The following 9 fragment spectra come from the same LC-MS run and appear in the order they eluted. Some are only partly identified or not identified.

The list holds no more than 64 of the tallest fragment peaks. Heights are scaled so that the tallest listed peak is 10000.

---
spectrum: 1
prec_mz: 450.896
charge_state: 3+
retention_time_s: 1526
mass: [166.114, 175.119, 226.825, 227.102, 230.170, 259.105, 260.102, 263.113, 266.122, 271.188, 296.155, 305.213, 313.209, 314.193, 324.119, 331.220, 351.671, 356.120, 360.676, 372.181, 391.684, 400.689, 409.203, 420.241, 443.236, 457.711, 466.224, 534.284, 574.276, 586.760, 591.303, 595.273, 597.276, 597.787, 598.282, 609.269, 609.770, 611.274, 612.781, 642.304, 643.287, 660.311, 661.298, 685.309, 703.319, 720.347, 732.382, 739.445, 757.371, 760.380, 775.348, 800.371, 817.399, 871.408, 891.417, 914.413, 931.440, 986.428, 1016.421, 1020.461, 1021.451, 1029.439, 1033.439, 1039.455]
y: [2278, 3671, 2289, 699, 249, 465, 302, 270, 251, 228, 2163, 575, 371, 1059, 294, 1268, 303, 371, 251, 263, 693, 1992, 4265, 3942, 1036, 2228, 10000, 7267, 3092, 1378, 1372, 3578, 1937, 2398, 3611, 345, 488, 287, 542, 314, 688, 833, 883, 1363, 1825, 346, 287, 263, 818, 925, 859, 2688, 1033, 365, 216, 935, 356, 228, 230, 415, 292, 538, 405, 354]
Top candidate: (+304.21)-DNPEMERR - confident, 99%
Measured neutral mass: 1349.666 Da
Peak annotations:
175.119	y1
331.220	y2
166.114	y2^2
591.303	y4
296.155	y4^2
720.347	y5
360.676	y5^2
817.399	y6
409.203	y6^2
931.440	y7
466.224	y7^2
420.241	b1
534.284	b2
760.380	b4
891.417	b5
1020.461	b6
313.209	y2-H2O
314.193	y2-NH3
443.236	y3-NH3
574.276	y4-NH3
703.319	y5-NH3
351.671	y5-H2O^2
800.371	y6-NH3
400.689	y6-NH3^2
914.413	y7-NH3
457.711	y7-NH3^2
732.382	a4
227.102	internal PE
643.287	internal PEMER
305.213	tag ion

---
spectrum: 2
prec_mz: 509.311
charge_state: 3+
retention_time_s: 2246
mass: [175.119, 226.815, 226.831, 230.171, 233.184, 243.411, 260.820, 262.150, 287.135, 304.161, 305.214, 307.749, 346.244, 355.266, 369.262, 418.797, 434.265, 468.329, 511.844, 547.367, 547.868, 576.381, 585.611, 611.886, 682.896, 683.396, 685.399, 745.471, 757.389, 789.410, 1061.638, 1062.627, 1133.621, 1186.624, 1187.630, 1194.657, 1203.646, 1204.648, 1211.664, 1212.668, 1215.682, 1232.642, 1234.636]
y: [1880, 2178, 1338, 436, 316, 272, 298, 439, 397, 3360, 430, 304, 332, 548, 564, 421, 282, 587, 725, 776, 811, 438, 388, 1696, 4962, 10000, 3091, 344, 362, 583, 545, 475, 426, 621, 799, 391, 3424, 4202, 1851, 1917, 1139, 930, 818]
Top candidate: (+304.21)-K(+304.21)VVSAEER - confident, 99%
Measured neutral mass: 1524.911 Da
Peak annotations:
175.119	y1
304.161	y2
789.410	y7
369.262	b1^2
418.797	b2^2
468.329	b3^2
511.844	b4^2
547.367	b5^2
611.886	b6^2
287.135	y2-NH3
305.214	tag ion
547.868	b5^2 13C

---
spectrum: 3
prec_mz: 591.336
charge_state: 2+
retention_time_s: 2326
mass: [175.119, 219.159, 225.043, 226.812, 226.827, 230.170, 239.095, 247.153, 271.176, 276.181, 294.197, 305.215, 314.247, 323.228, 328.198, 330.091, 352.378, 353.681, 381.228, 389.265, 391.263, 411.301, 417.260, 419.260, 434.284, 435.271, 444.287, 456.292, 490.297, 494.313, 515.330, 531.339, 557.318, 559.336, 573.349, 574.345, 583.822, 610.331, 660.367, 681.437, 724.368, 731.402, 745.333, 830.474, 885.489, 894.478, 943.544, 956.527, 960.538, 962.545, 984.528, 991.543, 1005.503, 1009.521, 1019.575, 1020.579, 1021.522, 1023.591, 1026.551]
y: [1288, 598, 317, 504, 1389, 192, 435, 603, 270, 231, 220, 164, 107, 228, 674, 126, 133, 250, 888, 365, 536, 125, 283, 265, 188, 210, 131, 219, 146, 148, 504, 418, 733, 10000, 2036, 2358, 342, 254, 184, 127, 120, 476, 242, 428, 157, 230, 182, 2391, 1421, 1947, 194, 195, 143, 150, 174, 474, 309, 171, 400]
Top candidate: (+304.21)-NASM(+15.99)AVLR - probable, 90%
Measured neutral mass: 1180.657 Da
Peak annotations:
175.119	y1
419.260	b1
490.297	b2
724.368	b4
894.478	b6
271.176	y2-NH3
660.367	b4-CH4SO
731.402	b5-CH4SO
830.474	b6-CH4SO
391.263	a1
559.336	prec-CH4SO^2
305.215	tag ion

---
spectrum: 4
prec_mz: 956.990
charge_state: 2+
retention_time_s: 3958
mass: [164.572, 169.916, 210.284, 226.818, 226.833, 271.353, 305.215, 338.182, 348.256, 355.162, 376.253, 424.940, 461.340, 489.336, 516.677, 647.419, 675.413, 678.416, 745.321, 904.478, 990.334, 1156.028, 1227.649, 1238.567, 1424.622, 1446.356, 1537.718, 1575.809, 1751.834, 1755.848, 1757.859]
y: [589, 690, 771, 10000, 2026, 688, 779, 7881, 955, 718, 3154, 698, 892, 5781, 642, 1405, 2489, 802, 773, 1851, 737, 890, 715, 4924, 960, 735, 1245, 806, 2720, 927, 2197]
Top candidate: (+304.21)-ALWPEQTATTGDYR - probable, 90%
Measured neutral mass: 1911.965 Da
Peak annotations:
338.182	y2
1238.567	y11
1424.622	y12
1537.718	y13
376.253	b1
489.336	b2
675.413	b3
1575.809	b12
348.256	a1
461.340	a2
647.419	a3
355.162	internal PEQ
305.215	tag ion

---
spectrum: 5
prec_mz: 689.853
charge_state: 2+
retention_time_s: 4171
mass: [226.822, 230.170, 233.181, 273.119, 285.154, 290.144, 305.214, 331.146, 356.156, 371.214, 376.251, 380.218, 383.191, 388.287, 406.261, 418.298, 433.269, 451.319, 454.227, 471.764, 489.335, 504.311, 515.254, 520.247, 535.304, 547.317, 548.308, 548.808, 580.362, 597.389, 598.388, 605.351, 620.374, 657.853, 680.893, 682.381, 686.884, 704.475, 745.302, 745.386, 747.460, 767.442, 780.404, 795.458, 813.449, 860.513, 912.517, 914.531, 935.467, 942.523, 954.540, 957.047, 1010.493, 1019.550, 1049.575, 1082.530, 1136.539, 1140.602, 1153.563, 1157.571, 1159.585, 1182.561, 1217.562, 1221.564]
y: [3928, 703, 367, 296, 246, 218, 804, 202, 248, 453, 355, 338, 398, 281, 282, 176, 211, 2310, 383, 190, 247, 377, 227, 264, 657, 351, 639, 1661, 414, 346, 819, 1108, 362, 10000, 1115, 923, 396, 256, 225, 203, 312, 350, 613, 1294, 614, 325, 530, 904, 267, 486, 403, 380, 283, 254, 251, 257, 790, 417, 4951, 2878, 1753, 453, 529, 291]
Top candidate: (+304.21)-TEFLFM(+15.99)DR - probable, 90%
Measured neutral mass: 1377.691 Da
Peak annotations:
290.144	y2
406.261	b1
535.304	b2
682.381	b3
795.458	b4
942.523	b5
273.119	y2-NH3
520.247	y4-CH4SO
780.404	y6-CH4SO
914.531	a5
657.853	prec-CH4SO^2
305.214	tag ion

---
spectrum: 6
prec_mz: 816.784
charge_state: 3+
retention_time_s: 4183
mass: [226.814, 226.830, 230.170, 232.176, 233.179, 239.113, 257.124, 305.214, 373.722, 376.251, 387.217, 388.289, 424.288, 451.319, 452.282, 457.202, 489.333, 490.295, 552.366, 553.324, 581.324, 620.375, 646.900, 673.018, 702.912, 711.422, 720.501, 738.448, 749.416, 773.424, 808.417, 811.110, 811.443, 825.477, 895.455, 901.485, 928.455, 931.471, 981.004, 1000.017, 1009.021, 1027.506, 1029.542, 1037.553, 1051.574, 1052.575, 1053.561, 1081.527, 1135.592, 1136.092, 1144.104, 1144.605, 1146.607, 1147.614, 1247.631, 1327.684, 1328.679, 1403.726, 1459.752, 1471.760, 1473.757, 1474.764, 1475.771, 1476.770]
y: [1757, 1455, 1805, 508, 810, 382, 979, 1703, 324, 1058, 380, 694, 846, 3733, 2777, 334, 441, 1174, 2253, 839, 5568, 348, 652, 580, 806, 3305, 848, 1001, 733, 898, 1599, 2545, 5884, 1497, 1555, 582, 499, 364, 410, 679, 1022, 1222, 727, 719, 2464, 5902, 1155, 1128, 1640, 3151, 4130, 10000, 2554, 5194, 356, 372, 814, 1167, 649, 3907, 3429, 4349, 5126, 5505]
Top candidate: (+304.21)-ALMEYDESLRSELRK(+304.21) - probable, 90%
Measured neutral mass: 2447.330 Da
Peak annotations:
451.319	y1
720.501	y3
646.900	y8^2
711.422	y9^2
376.251	b1
489.333	b2
620.375	b3
749.416	b4
1027.506	b6
702.912	y9-NH3^2
811.110	prec-NH3^3
305.214	tag ion
811.443	prec-NH3^3 13C

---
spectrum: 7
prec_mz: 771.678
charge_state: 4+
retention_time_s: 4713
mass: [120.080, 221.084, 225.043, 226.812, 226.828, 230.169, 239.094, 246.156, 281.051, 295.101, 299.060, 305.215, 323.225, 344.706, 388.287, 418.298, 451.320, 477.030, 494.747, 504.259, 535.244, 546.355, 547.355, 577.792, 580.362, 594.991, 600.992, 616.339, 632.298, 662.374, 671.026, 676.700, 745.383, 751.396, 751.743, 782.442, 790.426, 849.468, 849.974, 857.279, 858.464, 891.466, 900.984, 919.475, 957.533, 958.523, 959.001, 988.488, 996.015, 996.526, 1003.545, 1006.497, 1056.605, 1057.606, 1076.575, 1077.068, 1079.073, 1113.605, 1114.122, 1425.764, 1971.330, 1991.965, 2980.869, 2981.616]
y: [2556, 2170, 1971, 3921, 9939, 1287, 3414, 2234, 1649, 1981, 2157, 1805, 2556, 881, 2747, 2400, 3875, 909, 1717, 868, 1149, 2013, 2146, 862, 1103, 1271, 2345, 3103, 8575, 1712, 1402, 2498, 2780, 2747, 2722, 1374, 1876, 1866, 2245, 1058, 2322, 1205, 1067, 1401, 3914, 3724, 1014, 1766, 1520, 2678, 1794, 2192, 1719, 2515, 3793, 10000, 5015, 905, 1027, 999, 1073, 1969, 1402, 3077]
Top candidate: (+304.21)-LQEDESFTNK(+304.21)NIVVILPSSGER - confident, 99%
Measured neutral mass: 3082.683 Da
Peak annotations:
535.244	y5
632.298	y6
745.383	y7
858.464	y8
957.533	y9
1056.605	y10
418.298	b1
546.355	b2
790.426	b4
919.475	b5
1006.497	b6
900.984	b10^2
1113.605	b14^2
988.488	b6-H2O
891.466	a5
120.080	imm. F
305.215	tag ion

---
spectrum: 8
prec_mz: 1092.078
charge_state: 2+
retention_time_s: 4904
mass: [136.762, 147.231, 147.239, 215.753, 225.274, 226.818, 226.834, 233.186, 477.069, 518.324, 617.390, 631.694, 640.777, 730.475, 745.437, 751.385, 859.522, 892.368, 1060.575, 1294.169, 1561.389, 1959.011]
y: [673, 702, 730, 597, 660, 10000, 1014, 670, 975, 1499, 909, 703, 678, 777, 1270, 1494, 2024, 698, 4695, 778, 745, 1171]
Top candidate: (+304.21)-GGVVIEPM(+15.99)LTDQWYVR - probable, 90%
Measured neutral mass: 2182.141 Da
Peak annotations:
751.385	y5
518.324	b3
617.390	b4
730.475	b5
859.522	b6

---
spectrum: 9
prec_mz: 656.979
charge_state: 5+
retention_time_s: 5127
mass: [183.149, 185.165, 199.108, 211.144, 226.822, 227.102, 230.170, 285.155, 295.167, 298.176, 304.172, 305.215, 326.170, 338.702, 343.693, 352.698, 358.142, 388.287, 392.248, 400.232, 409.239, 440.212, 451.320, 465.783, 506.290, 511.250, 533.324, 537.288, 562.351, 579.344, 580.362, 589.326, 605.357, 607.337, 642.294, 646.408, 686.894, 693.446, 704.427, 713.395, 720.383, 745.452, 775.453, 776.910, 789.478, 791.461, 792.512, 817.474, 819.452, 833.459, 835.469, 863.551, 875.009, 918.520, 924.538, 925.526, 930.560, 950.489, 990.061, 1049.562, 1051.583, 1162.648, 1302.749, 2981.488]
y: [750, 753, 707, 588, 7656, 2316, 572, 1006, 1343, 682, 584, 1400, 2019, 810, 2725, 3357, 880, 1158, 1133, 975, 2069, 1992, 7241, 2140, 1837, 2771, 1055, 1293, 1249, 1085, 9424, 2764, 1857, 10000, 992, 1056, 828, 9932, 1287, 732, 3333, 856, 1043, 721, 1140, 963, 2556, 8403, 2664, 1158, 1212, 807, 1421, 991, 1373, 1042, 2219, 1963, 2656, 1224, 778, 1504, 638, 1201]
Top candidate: (+304.21)-SNTPILVDGK(+304.21)DVMPEVNAVLEK(+304.21) - possible, 50%; else (+304.21)-SNTPIIVDGK(+304.21)DVMPEVNAVLEK(+304.21) - possible, 50%
Measured neutral mass: 3279.859 Da
Peak annotations (top candidate):
451.320	y1
580.362	y2
693.446	y3
792.512	y4
863.551	y5
1302.749	y9
392.248	b1
506.290	b2
607.337	b3
817.474	b5
930.560	b6
875.009	b11^2
924.538	b12^2
990.061	b13^2
562.351	y2-H2O
589.326	b3-H2O
579.344	a3
789.478	a5
183.149	internal PI-CO
199.108	internal TP
211.144	internal PI
227.102	internal PE
285.155	internal VNA
326.170	internal PEV
358.142	internal MPE
440.212	internal PEVN
511.250	internal PEVNA
605.357	internal DGK(+304.21)
704.427	internal VDGK(+304.21)
720.383	internal DGK(+304.21)D
305.215	tag ion

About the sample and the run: Proteins were proteolysed with trypsin. Recorded on Orbitrap Fusion Lumos.